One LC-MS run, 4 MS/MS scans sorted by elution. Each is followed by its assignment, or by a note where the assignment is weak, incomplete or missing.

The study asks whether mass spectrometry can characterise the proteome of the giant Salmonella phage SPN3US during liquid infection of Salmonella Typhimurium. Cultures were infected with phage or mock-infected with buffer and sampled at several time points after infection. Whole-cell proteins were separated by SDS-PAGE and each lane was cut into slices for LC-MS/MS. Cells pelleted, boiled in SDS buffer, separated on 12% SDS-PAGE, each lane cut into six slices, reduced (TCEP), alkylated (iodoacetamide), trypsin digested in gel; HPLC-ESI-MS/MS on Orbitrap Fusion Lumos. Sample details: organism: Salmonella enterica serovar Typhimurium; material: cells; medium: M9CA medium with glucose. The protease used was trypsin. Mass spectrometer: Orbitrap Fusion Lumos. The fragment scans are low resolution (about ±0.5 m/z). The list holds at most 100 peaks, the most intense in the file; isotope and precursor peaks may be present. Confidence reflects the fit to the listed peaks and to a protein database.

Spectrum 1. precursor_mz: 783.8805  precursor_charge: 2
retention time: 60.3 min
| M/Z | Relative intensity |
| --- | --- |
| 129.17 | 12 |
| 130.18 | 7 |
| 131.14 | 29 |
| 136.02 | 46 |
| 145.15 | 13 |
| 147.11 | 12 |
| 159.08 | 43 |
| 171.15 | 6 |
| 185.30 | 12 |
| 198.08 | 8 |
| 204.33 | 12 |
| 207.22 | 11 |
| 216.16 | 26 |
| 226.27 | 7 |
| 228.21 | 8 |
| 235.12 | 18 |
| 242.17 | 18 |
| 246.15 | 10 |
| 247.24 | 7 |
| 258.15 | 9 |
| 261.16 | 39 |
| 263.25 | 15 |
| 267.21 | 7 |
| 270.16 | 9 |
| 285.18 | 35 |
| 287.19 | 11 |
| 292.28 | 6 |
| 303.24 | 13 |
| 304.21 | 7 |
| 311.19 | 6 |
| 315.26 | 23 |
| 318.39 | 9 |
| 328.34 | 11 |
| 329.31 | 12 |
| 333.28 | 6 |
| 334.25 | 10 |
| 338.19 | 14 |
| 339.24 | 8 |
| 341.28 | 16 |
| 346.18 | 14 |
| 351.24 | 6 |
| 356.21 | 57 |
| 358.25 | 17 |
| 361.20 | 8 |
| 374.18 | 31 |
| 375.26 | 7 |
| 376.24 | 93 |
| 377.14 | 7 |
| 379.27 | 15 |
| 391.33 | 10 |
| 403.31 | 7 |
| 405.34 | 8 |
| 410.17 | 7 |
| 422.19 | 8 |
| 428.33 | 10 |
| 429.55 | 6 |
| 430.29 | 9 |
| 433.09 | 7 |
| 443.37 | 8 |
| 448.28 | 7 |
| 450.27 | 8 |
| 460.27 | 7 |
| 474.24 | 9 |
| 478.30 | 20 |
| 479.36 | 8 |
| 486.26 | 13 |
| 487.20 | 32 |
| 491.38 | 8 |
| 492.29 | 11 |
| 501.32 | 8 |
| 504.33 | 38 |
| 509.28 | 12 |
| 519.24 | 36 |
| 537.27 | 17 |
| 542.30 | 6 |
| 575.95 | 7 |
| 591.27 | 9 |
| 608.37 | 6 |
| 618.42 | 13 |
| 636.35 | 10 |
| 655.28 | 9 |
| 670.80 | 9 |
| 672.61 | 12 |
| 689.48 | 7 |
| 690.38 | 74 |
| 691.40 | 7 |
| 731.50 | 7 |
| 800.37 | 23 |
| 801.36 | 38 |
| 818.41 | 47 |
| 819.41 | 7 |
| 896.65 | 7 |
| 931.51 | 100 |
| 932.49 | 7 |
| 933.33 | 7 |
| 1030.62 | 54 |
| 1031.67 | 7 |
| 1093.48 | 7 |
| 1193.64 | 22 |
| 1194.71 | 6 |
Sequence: SASGAYVLQWQN[+0.9840]GGK
How sure: 98%
PTMs: deamidation on N12 | Precursor error: -0.6 ppm
Assigned peaks:
| m/z | ion |
|---|---|
| 129.17 | y(1)-H2O+ |
| 131.14 | a(2)+ |
| 136.02 | Y immonium |
| 147.11 | y(1)+ |
| 228.21 | b(3)-H2O+ |
| 246.15 | b(3)+ |
| 261.16 | y(3)+ |
| 285.18 | b(4)-H2O+ |
| 303.24 | b(4)+ |
| 346.18 | a(5)+ |
| 356.21 | b(5)-H2O+ |
| 358.25 | y(4)-H2O+ |
| 374.18 | b(5)+ |
| 375.26 | b(5)+ M+1 |
| 376.24 | y(4)+ |
| 377.14 | y(4)+ M+1 |
| 486.26 | y(5)-H2O+ |
| 504.33 | y(5)+ |
| 509.28 | a(6)+ |
| 519.24 | b(6)-H2O+ |
| 537.27 | b(6)+ |
| 608.37 | a(7)+ |
| 618.42 | b(7)-H2O+ |
| 636.35 | b(7)+ |
| 690.38 | y(6)+ |
| 691.40 | y(6)+ M+1 |
| 801.36 | y(7)-NH3+ |
| 818.41 | y(7)+ |
| 819.41 | y(7)+ M+1 |
| 931.51 | y(8)+ |
| 932.49 | y(8)+ M+1 |
| 1030.62 | y(9)+ |
| 1031.67 | y(9)+ M+1 |
| 1193.64 | y(10)+ |
| 1194.71 | y(10)+ M+1 |

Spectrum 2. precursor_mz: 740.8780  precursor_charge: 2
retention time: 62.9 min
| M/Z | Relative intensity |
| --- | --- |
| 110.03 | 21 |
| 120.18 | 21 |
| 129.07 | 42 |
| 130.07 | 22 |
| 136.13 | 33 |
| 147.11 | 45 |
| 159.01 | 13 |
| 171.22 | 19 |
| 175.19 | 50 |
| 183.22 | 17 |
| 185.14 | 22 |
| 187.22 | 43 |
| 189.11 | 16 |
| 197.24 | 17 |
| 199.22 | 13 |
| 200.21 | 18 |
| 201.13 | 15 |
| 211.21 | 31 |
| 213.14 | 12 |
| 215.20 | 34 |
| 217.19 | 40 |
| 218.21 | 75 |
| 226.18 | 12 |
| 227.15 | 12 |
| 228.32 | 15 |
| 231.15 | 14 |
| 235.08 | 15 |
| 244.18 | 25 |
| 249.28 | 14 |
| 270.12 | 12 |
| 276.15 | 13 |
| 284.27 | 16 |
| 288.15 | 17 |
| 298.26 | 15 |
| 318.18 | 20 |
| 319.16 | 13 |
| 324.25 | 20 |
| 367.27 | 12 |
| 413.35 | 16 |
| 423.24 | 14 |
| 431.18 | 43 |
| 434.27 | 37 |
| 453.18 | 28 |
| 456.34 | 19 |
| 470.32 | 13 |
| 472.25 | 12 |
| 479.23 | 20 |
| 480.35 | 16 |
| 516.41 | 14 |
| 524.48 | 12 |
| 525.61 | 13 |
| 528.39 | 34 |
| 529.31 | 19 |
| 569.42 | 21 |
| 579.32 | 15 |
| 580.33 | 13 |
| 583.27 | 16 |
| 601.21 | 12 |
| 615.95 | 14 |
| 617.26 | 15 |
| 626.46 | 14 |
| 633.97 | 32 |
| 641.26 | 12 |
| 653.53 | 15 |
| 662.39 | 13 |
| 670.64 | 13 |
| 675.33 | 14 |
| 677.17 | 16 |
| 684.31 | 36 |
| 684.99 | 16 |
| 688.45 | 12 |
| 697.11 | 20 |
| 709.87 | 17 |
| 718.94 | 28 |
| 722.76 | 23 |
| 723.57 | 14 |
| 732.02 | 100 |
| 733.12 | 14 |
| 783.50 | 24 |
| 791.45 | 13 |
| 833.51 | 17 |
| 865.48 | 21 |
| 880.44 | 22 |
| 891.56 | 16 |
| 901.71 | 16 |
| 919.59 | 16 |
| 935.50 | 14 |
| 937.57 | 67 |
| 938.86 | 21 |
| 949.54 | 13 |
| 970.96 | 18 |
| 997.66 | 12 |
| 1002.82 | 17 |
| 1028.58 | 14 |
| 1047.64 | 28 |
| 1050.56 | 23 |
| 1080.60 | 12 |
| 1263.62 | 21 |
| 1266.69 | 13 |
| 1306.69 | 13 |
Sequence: LTTDIGPVIDSEAK plus a sodium ion in place of a proton (+21.982 Da), site not determined
How sure: 90%
Assigned peaks:
| m/z | ion |
|---|---|
| 129.07 | y(1)-H2O+ |
| 147.11 | y(1)+ |
| 187.22 | a(2)+ |
| 197.24 | b(2)-H2O+ |
| 200.21 | y(2)-H2O+ |
| 215.20 | b(2)+ |
| 218.21 | y(2)+ |
| 288.15 | a(3)+ |
| 298.26 | b(3)-H2O+ |
| 431.18 | b(4)+ |
| 434.27 | y(4)+ |
| 516.41 | a(5)+ |
| 583.27 | b(6)-H2O+ or y(11)++ |
| 601.21 | b(6)+ |
| 633.97 | y(12)++ |
| 684.31 | y(6)+ |
| 732.02 | prec-H2O++ |
| 783.50 | y(7)+ |
| 880.44 | y(8)+ |
| 937.57 | y(9)+ |
| 1047.64 | b(10)+ |
| 1050.56 | y(10)+ |
| 1263.62 | b(12)+ |
| 1266.69 | y(12)+ |

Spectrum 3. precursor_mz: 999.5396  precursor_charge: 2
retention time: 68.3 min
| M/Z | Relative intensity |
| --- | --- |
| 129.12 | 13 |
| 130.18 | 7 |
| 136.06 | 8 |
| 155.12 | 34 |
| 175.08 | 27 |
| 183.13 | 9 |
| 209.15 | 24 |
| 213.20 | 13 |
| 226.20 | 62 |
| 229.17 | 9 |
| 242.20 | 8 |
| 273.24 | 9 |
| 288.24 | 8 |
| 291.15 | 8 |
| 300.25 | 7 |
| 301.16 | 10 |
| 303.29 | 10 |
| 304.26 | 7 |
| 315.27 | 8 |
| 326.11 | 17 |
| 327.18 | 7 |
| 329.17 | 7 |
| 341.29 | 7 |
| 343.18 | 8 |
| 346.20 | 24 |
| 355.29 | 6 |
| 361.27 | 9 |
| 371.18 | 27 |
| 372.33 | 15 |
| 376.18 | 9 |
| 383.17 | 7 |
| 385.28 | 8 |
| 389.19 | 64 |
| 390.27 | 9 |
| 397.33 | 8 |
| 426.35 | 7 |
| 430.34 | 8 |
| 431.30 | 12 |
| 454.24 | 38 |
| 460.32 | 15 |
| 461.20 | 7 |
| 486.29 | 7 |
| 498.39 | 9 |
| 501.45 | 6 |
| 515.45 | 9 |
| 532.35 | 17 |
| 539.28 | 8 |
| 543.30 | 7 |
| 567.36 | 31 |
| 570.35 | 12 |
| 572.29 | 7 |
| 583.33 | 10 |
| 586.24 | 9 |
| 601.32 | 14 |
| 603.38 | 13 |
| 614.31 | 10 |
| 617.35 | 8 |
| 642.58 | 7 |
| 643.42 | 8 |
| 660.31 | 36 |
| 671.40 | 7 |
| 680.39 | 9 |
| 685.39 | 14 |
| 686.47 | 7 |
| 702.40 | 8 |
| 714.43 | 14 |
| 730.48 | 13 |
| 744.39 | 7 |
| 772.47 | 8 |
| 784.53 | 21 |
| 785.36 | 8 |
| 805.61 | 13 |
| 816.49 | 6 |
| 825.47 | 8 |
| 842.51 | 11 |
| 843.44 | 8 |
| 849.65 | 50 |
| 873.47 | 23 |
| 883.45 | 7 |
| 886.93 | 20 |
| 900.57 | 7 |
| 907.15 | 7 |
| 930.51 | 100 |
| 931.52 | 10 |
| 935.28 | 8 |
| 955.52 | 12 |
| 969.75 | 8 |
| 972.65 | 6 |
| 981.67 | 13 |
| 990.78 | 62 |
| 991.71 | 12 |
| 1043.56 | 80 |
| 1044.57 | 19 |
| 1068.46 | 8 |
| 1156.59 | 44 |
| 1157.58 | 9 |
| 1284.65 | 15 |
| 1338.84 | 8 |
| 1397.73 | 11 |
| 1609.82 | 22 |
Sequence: [+26.0157]-AKYPDLQIIGGNVATGAGAR
How sure: 85%
PTMs: an acetaldehyde adduct on the N-terminus | Precursor error: -2.4 ppm
Assigned peaks:
| m/z | ion |
|---|---|
| 136.06 | Y immonium |
| 175.08 | y(1)+ |
| 209.15 | b(2)-NH3+ |
| 226.20 | b(2)+ |
| 229.17 | y(2)-NH3+ |
| 303.29 | y(3)+ |
| 361.27 | a(3)+ |
| 371.18 | b(3)-H2O+ |
| 389.19 | b(3)+ |
| 390.27 | b(3)+ M+1 |
| 431.30 | y(5)+ |
| 486.29 | b(4)+ |
| 532.35 | y(6)+ |
| 583.33 | b(5)-H2O+ |
| 586.24 | y(7)-NH3+ |
| 601.32 | b(5)+ |
| 603.38 | y(7)+ |
| 685.39 | y(8)-NH3+ |
| 702.40 | y(8)+ |
| 714.43 | b(6)+ |
| 784.53 | b(15)++ |
| 805.61 | y(17)++ |
| 816.49 | y(9)+ |
| 825.47 | b(7)-NH3+ |
| 842.51 | b(7)+ |
| 873.47 | y(10)+ |
| 886.93 | y(18)++ |
| 930.51 | y(11)+ |
| 931.52 | y(11)+ M+1 |
| 955.52 | b(8)+ |
| 990.78 | prec-H2O++ |
| 1043.56 | y(12)+ |
| 1044.57 | y(12)+ M+1 |
| 1068.46 | b(9)+ |
| 1156.59 | y(13)+ |
| 1157.58 | y(13)+ M+1 |
| 1284.65 | y(14)+ |
| 1397.73 | y(15)+ |
| 1609.82 | y(17)+ |

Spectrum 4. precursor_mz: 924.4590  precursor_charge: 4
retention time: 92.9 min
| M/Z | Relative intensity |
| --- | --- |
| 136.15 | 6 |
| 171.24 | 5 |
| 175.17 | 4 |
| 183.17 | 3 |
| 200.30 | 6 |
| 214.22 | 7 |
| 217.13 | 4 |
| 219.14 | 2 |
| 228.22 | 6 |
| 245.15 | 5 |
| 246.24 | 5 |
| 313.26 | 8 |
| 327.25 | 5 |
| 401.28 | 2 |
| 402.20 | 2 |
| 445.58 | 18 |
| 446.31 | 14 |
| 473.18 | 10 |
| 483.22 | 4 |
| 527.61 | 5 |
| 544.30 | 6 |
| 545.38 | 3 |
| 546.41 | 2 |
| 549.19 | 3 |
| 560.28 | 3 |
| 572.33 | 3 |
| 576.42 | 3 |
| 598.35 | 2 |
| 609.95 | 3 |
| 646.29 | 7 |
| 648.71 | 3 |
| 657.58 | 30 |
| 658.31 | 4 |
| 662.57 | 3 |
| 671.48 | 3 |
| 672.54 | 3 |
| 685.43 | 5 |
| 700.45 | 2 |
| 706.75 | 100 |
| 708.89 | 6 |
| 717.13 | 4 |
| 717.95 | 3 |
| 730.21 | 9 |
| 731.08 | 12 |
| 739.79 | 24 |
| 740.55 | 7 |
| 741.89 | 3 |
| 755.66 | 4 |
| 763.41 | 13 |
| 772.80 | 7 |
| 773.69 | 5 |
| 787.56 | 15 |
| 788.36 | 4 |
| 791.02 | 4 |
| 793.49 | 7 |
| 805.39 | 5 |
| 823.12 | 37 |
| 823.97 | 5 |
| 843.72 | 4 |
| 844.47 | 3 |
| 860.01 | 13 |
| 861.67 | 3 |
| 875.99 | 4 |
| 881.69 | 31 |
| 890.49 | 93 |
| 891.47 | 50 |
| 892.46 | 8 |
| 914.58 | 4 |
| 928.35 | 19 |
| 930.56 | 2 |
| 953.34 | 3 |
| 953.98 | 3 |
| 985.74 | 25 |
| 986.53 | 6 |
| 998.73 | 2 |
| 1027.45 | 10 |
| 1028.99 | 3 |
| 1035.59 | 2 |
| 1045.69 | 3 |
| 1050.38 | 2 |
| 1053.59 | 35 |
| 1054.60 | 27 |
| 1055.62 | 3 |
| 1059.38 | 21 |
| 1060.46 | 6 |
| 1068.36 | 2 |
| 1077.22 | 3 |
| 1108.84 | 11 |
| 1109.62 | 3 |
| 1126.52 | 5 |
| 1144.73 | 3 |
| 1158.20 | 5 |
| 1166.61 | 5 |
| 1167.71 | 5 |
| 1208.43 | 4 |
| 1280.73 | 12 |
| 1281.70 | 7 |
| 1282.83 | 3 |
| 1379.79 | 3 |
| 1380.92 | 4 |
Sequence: unknown